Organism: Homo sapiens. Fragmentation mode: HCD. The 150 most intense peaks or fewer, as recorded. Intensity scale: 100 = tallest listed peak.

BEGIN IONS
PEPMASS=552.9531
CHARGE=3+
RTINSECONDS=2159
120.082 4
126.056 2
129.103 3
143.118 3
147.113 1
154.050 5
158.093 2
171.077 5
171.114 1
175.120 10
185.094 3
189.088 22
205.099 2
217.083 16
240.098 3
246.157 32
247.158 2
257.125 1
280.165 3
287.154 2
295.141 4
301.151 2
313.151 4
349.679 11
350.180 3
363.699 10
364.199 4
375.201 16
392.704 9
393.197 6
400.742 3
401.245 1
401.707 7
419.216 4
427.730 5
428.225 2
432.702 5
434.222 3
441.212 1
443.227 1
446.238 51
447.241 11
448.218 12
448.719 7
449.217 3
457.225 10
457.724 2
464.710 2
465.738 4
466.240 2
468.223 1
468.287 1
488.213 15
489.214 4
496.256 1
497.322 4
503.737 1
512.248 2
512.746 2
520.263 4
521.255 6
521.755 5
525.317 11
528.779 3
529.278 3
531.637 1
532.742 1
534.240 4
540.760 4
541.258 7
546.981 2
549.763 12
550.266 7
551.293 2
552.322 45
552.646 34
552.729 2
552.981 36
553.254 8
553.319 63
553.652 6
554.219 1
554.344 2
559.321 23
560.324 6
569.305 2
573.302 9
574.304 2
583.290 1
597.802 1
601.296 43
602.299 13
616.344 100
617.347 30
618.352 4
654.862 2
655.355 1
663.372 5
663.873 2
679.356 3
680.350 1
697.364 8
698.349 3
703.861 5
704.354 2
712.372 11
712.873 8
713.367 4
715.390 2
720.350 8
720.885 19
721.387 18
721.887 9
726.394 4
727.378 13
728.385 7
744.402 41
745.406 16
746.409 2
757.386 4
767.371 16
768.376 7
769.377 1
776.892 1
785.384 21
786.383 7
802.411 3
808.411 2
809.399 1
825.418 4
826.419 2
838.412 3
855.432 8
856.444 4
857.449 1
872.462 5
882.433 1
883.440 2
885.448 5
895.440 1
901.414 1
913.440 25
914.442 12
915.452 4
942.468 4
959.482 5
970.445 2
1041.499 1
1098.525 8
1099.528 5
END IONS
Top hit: SEDRLPSQQGLAEAR (confidence 99%)
Modified residues: none | Precursor mass error: +8.9 ppm | Source protein: Phosphatidylinositol-3,5-bisphosphate 3-phosphatase MTMR14 (MTMR14, Q8NCE2) | Location: 497-511 | Species: Homo sapiens | Neutral mass: 1655.837 Da | Order not fixed by the main ion series: S1-E2
What each peak is: y6 = 616.34; y4 = 446.24; b5 = 601.30; y7 = 744.40; y2 = 246.16; y6 isotope = 617.35; b8 = 913.44; y5 = 559.32; a2 = 189.09; b7 = 785.38; y13²⁺ = 720.89; y13²⁺ isotope = 721.39; b7-H2O = 767.37; y3 = 375.20; y7 isotope = 745.41; b2 = 217.08; b4 = 488.21; y7-NH3 = 727.38; b5 isotope = 602.30; b8 isotope = 914.44; b10²⁺ = 549.76; b8-H2O²⁺ = 448.22; y4 isotope = 447.24; y13-NH3²⁺ = 712.37; b6²⁺ = 349.68; y7-H2O²⁺ = 363.70; y1 = 175.12; b8²⁺ = 457.23; y13²⁺ 2nd isotope = 721.89; a5 = 573.30; y13-NH3²⁺ isotope = 712.87; y8-NH3 = 855.43; b10 = 1098.53; b7 isotope = 786.38; y7-NH3 isotope = 728.39; b7-H2O isotope = 768.38; b8-H2O²⁺ isotope = 448.72; b10²⁺ isotope = 550.27; y5 isotope = 560.32; b7²⁺ = 393.20; b9²⁺ = 521.26; a8 = 885.45; y12²⁺ = 663.37; b10 isotope = 1099.53; y8-H2O²⁺ = 427.73; y8 = 872.46; b9²⁺ isotope = 521.76; y7-H2O = 726.39; y6 2nd isotope = 618.35; a7 = 757.39; int. PSQ = 313.15; y9-NH3 = 942.47; y7-H2O²⁺ isotope = 364.20; int. PSQ-H2O = 295.14; b4 isotope = 489.21; b10-H2O²⁺ = 540.76; b8 2nd isotope = 915.45; y10-NH3²⁺ = 520.26; y10²⁺ isotope = 529.28; b6²⁺ isotope = 350.18; y5²⁺ = 280.17; y10²⁺ = 528.78; int. GL-CO = 143.12; b8-H2O²⁺ 2nd isotope = 449.22; b6 = 698.35; int. PS = 185.09; y4-H2O = 428.23; b9-H2O²⁺ = 512.25; a5 isotope = 574.30; b8²⁺ isotope = 457.72; b9-H2O²⁺ isotope = 512.75; y1-NH3 = 158.09; b5²⁺ = 301.15; y2 isotope = 247.16; y7 2nd isotope = 746.41; y12-NH3²⁺ = 654.86; y12²⁺ isotope = 663.87; int. GL = 171.11; b7-H2O 2nd isotope = 769.38; y14-NH3²⁺ = 776.89; b9 = 1041.50; int. QQ = 257.13; int. PSQQ = 441.21; b5-H2O = 583.29